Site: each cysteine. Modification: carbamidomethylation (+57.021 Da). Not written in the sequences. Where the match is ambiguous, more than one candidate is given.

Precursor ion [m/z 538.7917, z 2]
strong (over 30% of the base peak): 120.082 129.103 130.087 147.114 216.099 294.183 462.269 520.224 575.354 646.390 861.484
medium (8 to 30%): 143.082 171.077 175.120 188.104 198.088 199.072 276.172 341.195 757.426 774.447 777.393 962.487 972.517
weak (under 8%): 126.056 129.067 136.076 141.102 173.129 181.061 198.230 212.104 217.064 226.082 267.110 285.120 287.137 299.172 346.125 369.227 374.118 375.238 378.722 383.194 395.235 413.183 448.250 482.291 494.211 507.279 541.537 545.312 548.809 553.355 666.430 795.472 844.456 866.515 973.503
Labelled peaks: 175.12 (y1); 375.24 (y3); 462.27 (y4); 575.35 (y5); 646.39 (y6); 774.45 (y7); 861.48 (y8); 216.10 (b2); 757.43 (y7-17); 378.72 (y7-18(2+)); 844.46 (y8-17); 198.09 (b2-18); 199.07 (b2-17); 285.12 (b3-18); 413.18 (b4-18); 188.10 (a2); 287.14 (internal-SQA)
Assignment: NTSQALSSLR
Probability correct: 0.99
Other candidates: -
Mods: none
Elemental formula: C43H77N15O17
Calculated mass: 1075.5622 Da
Matched intensity: 36%
Backbone bonds with an ion: 7 of 9
Observed mass: 1075.569 Da

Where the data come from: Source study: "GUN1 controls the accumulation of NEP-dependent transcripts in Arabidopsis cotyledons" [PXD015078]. Sample: Arabidopsis thaliana. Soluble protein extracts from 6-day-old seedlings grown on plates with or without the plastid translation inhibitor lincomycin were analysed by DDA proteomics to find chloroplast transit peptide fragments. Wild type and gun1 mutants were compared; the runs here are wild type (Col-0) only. For digestion, trypsin was used. Source instrument: Q Exactive.